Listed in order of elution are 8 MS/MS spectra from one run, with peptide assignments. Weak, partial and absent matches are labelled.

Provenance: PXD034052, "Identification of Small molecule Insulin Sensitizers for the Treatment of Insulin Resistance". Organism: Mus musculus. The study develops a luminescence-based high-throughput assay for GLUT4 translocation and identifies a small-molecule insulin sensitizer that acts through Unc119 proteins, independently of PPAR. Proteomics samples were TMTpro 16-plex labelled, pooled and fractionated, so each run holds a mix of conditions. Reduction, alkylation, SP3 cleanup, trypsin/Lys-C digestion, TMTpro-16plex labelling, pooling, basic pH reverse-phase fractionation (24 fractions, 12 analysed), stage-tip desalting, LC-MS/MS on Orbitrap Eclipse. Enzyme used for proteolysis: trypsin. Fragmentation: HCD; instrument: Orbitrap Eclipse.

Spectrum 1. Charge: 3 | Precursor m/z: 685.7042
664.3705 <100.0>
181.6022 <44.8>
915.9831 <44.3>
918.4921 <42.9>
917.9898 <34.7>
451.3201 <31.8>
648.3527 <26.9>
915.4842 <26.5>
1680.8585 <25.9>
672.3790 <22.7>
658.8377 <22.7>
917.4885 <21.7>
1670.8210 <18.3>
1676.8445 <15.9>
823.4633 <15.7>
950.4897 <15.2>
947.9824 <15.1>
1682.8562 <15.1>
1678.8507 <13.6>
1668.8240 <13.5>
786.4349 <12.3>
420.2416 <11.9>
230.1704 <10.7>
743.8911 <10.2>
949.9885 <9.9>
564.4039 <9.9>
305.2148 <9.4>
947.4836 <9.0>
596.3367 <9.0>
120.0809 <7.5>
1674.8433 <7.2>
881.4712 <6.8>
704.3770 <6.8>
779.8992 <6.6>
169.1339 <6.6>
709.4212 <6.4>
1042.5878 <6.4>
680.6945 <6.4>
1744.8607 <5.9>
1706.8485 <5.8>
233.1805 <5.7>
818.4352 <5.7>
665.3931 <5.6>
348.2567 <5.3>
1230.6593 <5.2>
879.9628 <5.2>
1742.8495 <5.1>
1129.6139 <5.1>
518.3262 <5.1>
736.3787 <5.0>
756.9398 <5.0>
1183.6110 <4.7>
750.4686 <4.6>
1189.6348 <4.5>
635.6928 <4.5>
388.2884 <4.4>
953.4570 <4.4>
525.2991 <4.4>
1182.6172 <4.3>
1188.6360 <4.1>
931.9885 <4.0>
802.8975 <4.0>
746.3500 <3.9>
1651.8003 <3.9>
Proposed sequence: unknown

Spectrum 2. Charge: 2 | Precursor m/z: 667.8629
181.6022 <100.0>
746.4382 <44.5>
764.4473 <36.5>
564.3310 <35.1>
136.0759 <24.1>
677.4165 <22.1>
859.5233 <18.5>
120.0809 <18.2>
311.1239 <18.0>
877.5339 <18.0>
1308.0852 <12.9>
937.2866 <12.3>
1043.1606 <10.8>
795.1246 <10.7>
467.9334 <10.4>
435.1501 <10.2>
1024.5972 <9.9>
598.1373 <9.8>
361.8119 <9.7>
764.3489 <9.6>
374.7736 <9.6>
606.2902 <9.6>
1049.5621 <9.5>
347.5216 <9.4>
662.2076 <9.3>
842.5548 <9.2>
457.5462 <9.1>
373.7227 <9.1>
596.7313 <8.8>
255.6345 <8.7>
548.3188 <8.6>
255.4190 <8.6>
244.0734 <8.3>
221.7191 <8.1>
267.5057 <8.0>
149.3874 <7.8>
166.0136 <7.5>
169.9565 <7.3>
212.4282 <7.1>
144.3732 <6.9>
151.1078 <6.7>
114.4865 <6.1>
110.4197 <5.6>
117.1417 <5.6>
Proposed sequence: [TMTpro]-STAISLFYE [0.99]
Interpreted peaks:
181.6022 <100.0> ?
746.4382 <44.5> b5-H2O
764.4473 <36.5> b5
564.3310 <35.1> b3
136.0759 <24.1> immonium Y
677.4165 <22.1> b4
859.5233 <18.5> b6-H2O
120.0809 <18.2> immonium F
311.1239 <18.0> y2
877.5339 <18.0> b6
1308.0852 <12.9> ?
937.2866 <12.3> ?
1043.1606 <10.8> ?
795.1246 <10.7> ?
467.9334 <10.4> ?
435.1501 <10.2> ?
1024.5972 <9.9> b7
598.1373 <9.8> ?
361.8119 <9.7> ?
764.3489 <9.6> ?
374.7736 <9.6> ?
606.2902 <9.6> ?
1049.5621 <9.5> ?
347.5216 <9.4> ?
662.2076 <9.3> ?
842.5548 <9.2> ?
457.5462 <9.1> ?
373.7227 <9.1> ?
596.7313 <8.8> ?
255.6345 <8.7> ?
548.3188 <8.6> ?
255.4190 <8.6> ?
244.0734 <8.3> ?
221.7191 <8.1> ?
267.5057 <8.0> ?
149.3874 <7.8> ?
166.0136 <7.5> ?
169.9565 <7.3> ?
212.4282 <7.1> ?
144.3732 <6.9> ?
151.1078 <6.7> ?
114.4865 <6.1> ?
110.4197 <5.6> ?
117.1417 <5.6> ?

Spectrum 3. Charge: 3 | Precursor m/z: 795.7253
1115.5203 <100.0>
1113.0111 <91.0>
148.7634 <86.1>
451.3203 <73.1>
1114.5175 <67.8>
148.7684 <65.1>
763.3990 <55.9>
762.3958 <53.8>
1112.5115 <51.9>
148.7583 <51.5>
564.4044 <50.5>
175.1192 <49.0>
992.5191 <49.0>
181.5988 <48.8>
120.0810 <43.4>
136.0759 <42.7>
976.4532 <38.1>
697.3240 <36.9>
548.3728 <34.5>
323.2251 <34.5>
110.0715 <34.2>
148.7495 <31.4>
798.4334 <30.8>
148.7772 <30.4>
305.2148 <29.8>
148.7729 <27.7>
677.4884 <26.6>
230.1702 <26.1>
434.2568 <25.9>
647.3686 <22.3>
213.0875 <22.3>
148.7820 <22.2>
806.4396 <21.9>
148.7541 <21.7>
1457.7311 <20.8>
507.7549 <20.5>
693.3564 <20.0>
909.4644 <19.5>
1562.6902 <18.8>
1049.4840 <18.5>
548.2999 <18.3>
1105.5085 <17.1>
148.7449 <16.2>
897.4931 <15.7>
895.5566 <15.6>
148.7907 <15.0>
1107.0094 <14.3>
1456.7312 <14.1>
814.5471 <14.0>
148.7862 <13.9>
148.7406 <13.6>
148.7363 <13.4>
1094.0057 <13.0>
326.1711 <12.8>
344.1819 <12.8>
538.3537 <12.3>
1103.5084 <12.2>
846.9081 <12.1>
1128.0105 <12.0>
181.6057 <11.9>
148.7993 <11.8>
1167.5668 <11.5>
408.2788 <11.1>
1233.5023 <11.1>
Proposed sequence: [TMTpro]-EQMIYWTDVTTQGSMIR, carrying a sodium ion in place of a proton (+21.982 Da) at an undetermined site [0.25]
Interpreted peaks:
1115.5203 <100.0> ?
1113.0111 <91.0> ?
148.7634 <86.1> ?
451.3203 <73.1> ?
1114.5175 <67.8> ?
148.7684 <65.1> ?
763.3990 <55.9> ?
762.3958 <53.8> ?
1112.5115 <51.9> y10-NH3
148.7583 <51.5> ?
564.4044 <50.5> ?
175.1192 <49.0> y1
992.5191 <49.0> y9
181.5988 <48.8> ?
120.0810 <43.4> ?
136.0759 <42.7> immonium Y
976.4532 <38.1> y16++
697.3240 <36.9> ?
548.3728 <34.5> ?
323.2251 <34.5> ?
110.0715 <34.2> ?
148.7495 <31.4> ?
798.4334 <30.8> ?
148.7772 <30.4> ?
305.2148 <29.8> cleaved tag
148.7729 <27.7> ?
677.4884 <26.6> ?
230.1702 <26.1> ?
434.2568 <25.9> b1
647.3686 <22.3> ?
213.0875 <22.3> ?
148.7820 <22.2> ?
806.4396 <21.9> b4
148.7541 <21.7> ?
1457.7311 <20.8> ?
507.7549 <20.5> ?
693.3564 <20.0> b3
909.4644 <19.5> ?
1562.6902 <18.8> y13-NH3
1049.4840 <18.5> ?
548.2999 <18.3> ?
1105.5085 <17.1> ?
148.7449 <16.2> ?
897.4931 <15.7> ?
895.5566 <15.6> ?
148.7907 <15.0> ?
1107.0094 <14.3> ?
1456.7312 <14.1> ?
814.5471 <14.0> ?
148.7862 <13.9> ?
148.7406 <13.6> ?
148.7363 <13.4> ?
1094.0057 <13.0> ?
326.1711 <12.8> ?
344.1819 <12.8> ?
538.3537 <12.3> ?
1103.5084 <12.2> ?
846.9081 <12.1> y14++
1128.0105 <12.0> ?
181.6057 <11.9> ?
148.7993 <11.8> ?
1167.5668 <11.5> ?
408.2788 <11.1> ?
1233.5023 <11.1> ?

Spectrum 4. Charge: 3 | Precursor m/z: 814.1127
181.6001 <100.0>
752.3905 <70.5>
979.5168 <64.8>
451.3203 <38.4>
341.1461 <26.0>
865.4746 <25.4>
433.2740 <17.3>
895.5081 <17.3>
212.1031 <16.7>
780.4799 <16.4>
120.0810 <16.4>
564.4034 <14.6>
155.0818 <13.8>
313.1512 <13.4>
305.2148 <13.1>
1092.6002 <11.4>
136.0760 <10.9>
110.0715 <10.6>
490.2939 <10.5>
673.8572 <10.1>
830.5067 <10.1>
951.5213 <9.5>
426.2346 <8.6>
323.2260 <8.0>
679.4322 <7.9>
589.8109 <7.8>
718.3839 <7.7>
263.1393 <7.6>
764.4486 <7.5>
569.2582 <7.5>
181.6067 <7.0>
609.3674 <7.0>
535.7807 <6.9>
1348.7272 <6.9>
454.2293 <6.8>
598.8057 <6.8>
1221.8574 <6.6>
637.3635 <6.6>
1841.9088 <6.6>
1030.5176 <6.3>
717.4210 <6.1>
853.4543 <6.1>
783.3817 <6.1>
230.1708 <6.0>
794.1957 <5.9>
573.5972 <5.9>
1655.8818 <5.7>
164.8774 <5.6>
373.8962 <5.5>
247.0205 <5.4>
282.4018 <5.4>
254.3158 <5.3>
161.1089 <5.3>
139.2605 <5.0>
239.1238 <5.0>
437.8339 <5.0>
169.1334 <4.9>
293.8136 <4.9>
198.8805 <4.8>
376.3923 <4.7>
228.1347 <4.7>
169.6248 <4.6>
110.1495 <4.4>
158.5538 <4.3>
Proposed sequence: [TMTpro]-QGFDLNIPGGEIDTS[Formyl]LK[TMTpro] [0.90]
Interpreted peaks:
181.6001 <100.0> ?
752.3905 <70.5> b4
979.5168 <64.8> b6
451.3203 <38.4> y1
341.1461 <26.0> internal PGGE
865.4746 <25.4> b5
433.2740 <17.3> b1
895.5081 <17.3> y5
212.1031 <16.7> internal PGG
780.4799 <16.4> y4
120.0810 <16.4> immonium F
564.4034 <14.6> y2
155.0818 <13.8> internal PG
313.1512 <13.4> ?
305.2148 <13.1> cleaved tag
1092.6002 <11.4> b7
136.0760 <10.9> ?
110.0715 <10.6> ?
490.2939 <10.5> b2
673.8572 <10.1> ?
830.5067 <10.1> ?
951.5213 <9.5> a6
426.2346 <8.6> ?
323.2260 <8.0> ?
679.4322 <7.9> y3
589.8109 <7.8> ?
718.3839 <7.7> ?
263.1393 <7.6> ?
764.4486 <7.5> ?
569.2582 <7.5> internal PGGEID
181.6067 <7.0> ?
609.3674 <7.0> a3
535.7807 <6.9> ?
1348.7272 <6.9> y10
454.2293 <6.8> internal PGGEI
598.8057 <6.8> ?
1221.8574 <6.6> ?
637.3635 <6.6> b3
1841.9088 <6.6> ?
1030.5176 <6.3> ?
717.4210 <6.1> ?
853.4543 <6.1> ?
783.3817 <6.1> ?
230.1708 <6.0> ?
794.1957 <5.9> ?
573.5972 <5.9> ?
1655.8818 <5.7> ?
164.8774 <5.6> ?
373.8962 <5.5> ?
247.0205 <5.4> ?
282.4018 <5.4> ?
254.3158 <5.3> ?
161.1089 <5.3> ?
139.2605 <5.0> ?
239.1238 <5.0> ?
437.8339 <5.0> ?
169.1334 <4.9> ?
293.8136 <4.9> ?
198.8805 <4.8> ?
376.3923 <4.7> ?
228.1347 <4.7> internal LN
169.6248 <4.6> ?
110.1495 <4.4> ?
158.5538 <4.3> ?

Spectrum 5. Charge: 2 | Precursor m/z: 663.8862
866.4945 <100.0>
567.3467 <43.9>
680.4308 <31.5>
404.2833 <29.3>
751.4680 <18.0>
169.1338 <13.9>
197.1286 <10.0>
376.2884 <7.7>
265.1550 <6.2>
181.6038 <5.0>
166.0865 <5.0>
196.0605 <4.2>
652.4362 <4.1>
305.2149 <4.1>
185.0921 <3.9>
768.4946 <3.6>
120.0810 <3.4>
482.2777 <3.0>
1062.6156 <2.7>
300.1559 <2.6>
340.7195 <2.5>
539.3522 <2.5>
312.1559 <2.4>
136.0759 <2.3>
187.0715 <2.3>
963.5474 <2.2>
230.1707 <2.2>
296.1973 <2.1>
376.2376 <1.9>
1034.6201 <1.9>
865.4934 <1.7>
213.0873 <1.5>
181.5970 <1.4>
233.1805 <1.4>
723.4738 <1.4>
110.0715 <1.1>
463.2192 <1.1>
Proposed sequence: [TMTpro]-VYLADPVVF [0.99]
Interpreted peaks:
866.4945 <100.0> b5
567.3467 <43.9> b2
680.4308 <31.5> b3
404.2833 <29.3> b1
751.4680 <18.0> b4
169.1338 <13.9> internal PV-CO
197.1286 <10.0> internal PV
376.2884 <7.7> a1
265.1550 <6.2> y2
181.6038 <5.0> ?
166.0865 <5.0> y1
196.0605 <4.2> ?
652.4362 <4.1> a3
305.2149 <4.1> cleaved tag
185.0921 <3.9> internal DP-CO
768.4946 <3.6> ?
120.0810 <3.4> immonium F
482.2777 <3.0> ?
1062.6156 <2.7> b7
300.1559 <2.6> internal LAD
340.7195 <2.5> ?
539.3522 <2.5> a2
312.1559 <2.4> internal DPV
136.0759 <2.3> immonium Y
187.0715 <2.3> internal AD
963.5474 <2.2> b6
230.1707 <2.2> ?
296.1973 <2.1> internal PVV
376.2376 <1.9> ?
1034.6201 <1.9> a7
865.4934 <1.7> ?
213.0873 <1.5> internal DP
181.5970 <1.4> ?
233.1805 <1.4> ?
723.4738 <1.4> a4
110.0715 <1.1> ?
463.2192 <1.1> internal YLAD

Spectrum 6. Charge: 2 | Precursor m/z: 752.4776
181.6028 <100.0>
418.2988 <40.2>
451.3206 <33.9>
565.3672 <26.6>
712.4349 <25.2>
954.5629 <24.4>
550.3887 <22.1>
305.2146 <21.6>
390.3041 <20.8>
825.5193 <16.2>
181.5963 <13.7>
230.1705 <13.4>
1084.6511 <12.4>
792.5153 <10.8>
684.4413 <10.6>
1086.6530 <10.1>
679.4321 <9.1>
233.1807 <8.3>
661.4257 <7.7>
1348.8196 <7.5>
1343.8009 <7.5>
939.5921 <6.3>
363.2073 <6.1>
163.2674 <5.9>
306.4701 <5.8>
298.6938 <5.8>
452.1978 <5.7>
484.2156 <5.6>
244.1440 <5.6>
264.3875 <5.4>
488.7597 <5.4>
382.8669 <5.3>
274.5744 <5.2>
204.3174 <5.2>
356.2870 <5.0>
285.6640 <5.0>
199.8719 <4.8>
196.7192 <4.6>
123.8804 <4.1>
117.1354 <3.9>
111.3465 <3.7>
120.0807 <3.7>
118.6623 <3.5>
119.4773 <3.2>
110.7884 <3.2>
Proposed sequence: [TMTpro]-LFFLQ[Deamidated]VK[TMTpro] [0.99]
Interpreted peaks:
181.6028 <100.0> ?
418.2988 <40.2> b1
451.3206 <33.9> y1
565.3672 <26.6> b2
712.4349 <25.2> b3
954.5629 <24.4> b5
550.3887 <22.1> y2
305.2146 <21.6> cleaved tag
390.3041 <20.8> a1
825.5193 <16.2> b4
181.5963 <13.7> ?
230.1705 <13.4> ?
1084.6511 <12.4> ?
792.5153 <10.8> y4
684.4413 <10.6> a3
1086.6530 <10.1> y6
679.4321 <9.1> y3
233.1807 <8.3> ?
661.4257 <7.7> y3-H2O
1348.8196 <7.5> ?
1343.8009 <7.5> ?
939.5921 <6.3> y5
363.2073 <6.1> ?
163.2674 <5.9> ?
306.4701 <5.8> ?
298.6938 <5.8> ?
452.1978 <5.7> ?
484.2156 <5.6> ?
244.1440 <5.6> ?
264.3875 <5.4> ?
488.7597 <5.4> ?
382.8669 <5.3> ?
274.5744 <5.2> ?
204.3174 <5.2> ?
356.2870 <5.0> ?
285.6640 <5.0> ?
199.8719 <4.8> ?
196.7192 <4.6> ?
123.8804 <4.1> ?
117.1354 <3.9> ?
111.3465 <3.7> ?
120.0807 <3.7> immonium F
118.6623 <3.5> ?
119.4773 <3.2> ?
110.7884 <3.2> ?

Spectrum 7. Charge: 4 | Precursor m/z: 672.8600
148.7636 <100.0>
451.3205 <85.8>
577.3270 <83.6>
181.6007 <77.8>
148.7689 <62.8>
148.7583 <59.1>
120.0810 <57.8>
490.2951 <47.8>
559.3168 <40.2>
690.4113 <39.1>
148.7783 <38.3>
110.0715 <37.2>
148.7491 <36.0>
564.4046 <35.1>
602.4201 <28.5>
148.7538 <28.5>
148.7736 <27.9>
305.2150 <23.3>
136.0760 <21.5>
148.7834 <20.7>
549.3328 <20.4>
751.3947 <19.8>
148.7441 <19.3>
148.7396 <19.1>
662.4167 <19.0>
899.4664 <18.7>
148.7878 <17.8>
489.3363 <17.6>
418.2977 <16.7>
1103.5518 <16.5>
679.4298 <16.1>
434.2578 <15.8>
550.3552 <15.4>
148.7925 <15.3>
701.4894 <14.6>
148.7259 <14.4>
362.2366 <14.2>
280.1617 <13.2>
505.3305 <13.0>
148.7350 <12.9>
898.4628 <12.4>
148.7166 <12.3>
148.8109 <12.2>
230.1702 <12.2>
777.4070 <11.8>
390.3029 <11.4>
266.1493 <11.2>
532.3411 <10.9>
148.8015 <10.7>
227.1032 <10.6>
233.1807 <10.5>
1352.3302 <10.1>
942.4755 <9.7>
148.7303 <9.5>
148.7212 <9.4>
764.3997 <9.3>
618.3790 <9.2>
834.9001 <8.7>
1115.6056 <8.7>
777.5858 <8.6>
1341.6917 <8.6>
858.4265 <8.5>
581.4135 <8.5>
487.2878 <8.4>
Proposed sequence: [TMTpro]-GQSLPSVMGSVPEGVLEDIK[TMTpro], carrying a potassium ion in place of a proton (+37.956 Da) at an undetermined site [0.90]
Interpreted peaks:
148.7636 <100.0> ?
451.3205 <85.8> y1
577.3270 <83.6> b3
181.6007 <77.8> ?
148.7689 <62.8> ?
148.7583 <59.1> ?
120.0810 <57.8> ?
490.2951 <47.8> b2
559.3168 <40.2> b3-H2O
690.4113 <39.1> b4
148.7783 <38.3> ?
110.0715 <37.2> ?
148.7491 <36.0> ?
564.4046 <35.1> y2
602.4201 <28.5> ?
148.7538 <28.5> ?
148.7736 <27.9> ?
305.2150 <23.3> cleaved tag
136.0760 <21.5> ?
148.7834 <20.7> ?
549.3328 <20.4> a3
751.3947 <19.8> ?
148.7441 <19.3> ?
148.7396 <19.1> ?
662.4167 <19.0> a4
899.4664 <18.7> ?
148.7878 <17.8> ?
489.3363 <17.6> ?
418.2977 <16.7> ?
1103.5518 <16.5> ?
679.4298 <16.1> y3
434.2578 <15.8> ?
550.3552 <15.4> ?
148.7925 <15.3> ?
701.4894 <14.6> ?
148.7259 <14.4> ?
362.2366 <14.2> b1
280.1617 <13.2> ?
505.3305 <13.0> ?
148.7350 <12.9> ?
898.4628 <12.4> ?
148.7166 <12.3> ?
148.8109 <12.2> ?
230.1702 <12.2> ?
777.4070 <11.8> ?
390.3029 <11.4> ?
266.1493 <11.2> ?
532.3411 <10.9> ?
148.8015 <10.7> ?
227.1032 <10.6> ?
233.1807 <10.5> ?
1352.3302 <10.1> ?
942.4755 <9.7> ?
148.7303 <9.5> ?
148.7212 <9.4> ?
764.3997 <9.3> y11++
618.3790 <9.2> ?
834.9001 <8.7> ?
1115.6056 <8.7> y7
777.5858 <8.6> ?
1341.6917 <8.6> y9
858.4265 <8.5> ?
581.4135 <8.5> ?
487.2878 <8.4> ?

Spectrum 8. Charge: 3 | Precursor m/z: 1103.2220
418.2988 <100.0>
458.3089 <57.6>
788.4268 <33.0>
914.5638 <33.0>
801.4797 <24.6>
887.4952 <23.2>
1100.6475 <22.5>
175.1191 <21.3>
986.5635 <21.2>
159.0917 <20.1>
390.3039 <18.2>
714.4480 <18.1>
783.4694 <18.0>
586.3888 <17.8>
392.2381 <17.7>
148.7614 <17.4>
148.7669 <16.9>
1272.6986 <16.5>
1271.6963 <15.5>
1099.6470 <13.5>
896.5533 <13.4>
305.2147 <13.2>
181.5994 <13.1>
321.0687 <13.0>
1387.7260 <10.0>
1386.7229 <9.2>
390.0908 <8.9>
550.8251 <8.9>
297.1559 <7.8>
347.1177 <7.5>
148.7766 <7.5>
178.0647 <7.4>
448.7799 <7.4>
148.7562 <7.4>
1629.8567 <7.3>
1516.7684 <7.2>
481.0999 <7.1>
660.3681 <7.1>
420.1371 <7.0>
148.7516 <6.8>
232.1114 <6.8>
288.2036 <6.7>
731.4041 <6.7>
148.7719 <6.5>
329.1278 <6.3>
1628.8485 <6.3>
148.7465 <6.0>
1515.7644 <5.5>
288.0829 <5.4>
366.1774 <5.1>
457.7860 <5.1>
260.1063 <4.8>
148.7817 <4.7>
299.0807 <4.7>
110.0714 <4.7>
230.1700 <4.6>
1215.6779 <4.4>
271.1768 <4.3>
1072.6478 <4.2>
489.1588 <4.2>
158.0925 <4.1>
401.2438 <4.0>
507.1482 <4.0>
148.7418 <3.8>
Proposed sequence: [TMTpro]-LPAQSIWC[Carbamidomethyl]C[Carbamidomethyl]C[Carbamidomethyl]VLEN[Deamidated]GDIVVGASDGIIR [0.90]
Interpreted peaks:
418.2988 <100.0> b1
458.3089 <57.6> y4
788.4268 <33.0> y8
914.5638 <33.0> b6
801.4797 <24.6> b5
887.4952 <23.2> y9
1100.6475 <22.5> b7
175.1191 <21.3> y1
986.5635 <21.2> y10
159.0917 <20.1> immonium W
390.3039 <18.2> a1
714.4480 <18.1> b4
783.4694 <18.0> b5-H2O
586.3888 <17.8> b3
392.2381 <17.7> ?
148.7614 <17.4> ?
148.7669 <16.9> ?
1272.6986 <16.5> y13 M+1
1271.6963 <15.5> y13
1099.6470 <13.5> y11
896.5533 <13.4> b6-H2O
305.2147 <13.2> cleaved tag
181.5994 <13.1> ?
321.0687 <13.0> internal C[Carbamidomethyl]C[Carbamidomethyl]
1387.7260 <10.0> y14 M+1
1386.7229 <9.2> y14
390.0908 <8.9> ?
550.8251 <8.9> ?
297.1559 <7.8> internal PAQ
347.1177 <7.5> internal WC[Carbamidomethyl]
148.7766 <7.5> ?
178.0647 <7.4> ?
448.7799 <7.4> ?
148.7562 <7.4> ?
1629.8567 <7.3> y16 M+1
1516.7684 <7.2> y15 M+1
481.0999 <7.1> internal C[Carbamidomethyl]C[Carbamidomethyl]C[Carbamidomethyl]
660.3681 <7.1> y6
420.1371 <7.0> internal C[Carbamidomethyl]C[Carbamidomethyl]V
148.7516 <6.8> ?
232.1114 <6.8> internal C[Carbamidomethyl]V-CO
288.2036 <6.7> y2
731.4041 <6.7> y7
148.7719 <6.5> ?
329.1278 <6.3> ?
1628.8485 <6.3> y16
148.7465 <6.0> ?
1515.7644 <5.5> y15
288.0829 <5.4> internal N[Deamidated]GD
366.1774 <5.1> ?
457.7860 <5.1> ?
260.1063 <4.8> internal C[Carbamidomethyl]V
148.7817 <4.7> ?
299.0807 <4.7> ?
110.0714 <4.7> ?
230.1700 <4.6> ?
1215.6779 <4.4> ?
271.1768 <4.3> y2-NH3
1072.6478 <4.2> a7
489.1588 <4.2> ?
158.0925 <4.1> y1-NH3
401.2438 <4.0> ?
507.1482 <4.0> internal WC[Carbamidomethyl]C[Carbamidomethyl]
148.7418 <3.8> ?